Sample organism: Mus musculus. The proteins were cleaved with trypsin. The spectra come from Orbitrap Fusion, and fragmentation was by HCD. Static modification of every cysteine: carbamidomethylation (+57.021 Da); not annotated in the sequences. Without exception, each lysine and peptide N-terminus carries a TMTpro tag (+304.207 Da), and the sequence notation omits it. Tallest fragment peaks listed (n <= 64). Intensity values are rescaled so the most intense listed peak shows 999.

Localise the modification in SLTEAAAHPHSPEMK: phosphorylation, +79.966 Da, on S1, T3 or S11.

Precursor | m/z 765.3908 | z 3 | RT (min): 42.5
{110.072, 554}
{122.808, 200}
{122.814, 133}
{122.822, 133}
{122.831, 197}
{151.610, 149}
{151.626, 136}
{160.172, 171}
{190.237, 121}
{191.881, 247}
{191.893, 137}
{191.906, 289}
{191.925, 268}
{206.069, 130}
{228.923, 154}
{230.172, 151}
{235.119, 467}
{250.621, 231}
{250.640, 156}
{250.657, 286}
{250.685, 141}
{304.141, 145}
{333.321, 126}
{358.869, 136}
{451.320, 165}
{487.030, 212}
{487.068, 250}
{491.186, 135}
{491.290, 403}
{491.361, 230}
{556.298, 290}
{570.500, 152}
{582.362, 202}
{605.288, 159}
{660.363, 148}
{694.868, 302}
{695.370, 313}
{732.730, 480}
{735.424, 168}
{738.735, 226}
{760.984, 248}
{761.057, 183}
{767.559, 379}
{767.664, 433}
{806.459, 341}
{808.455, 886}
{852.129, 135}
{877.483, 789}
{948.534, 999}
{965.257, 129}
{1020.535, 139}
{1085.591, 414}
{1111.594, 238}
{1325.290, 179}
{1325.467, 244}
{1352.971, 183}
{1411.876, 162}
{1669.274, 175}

The ion evidence from b5 at 806.459, b7 at 948.534 and b8 at 1085.591 matches a modified S11 and not a modification on T3. On the basis of b5 at 806.459, b7 at 948.534 and b8 at 1085.591, the site that fits is S11, not S1. The location is S11: SLTEAAAHPHS[Phospho]PEMK.

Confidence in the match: 0.99
Marked peaks: imm(H) (110.072), internal HP (235.119), y1 (451.320), y7-H3PO4++ (556.298), y2 (582.362), y7++ (605.288), b10++ (660.363), b11-H3PO4++ (694.868), b11-H3PO4++ iso1 (695.370), prec-H3PO4+++ (732.730), b4 (735.424), b5 (806.459), y4 (808.455), b7 (948.534), b8 (1085.591), y7-H3PO4 (1111.594)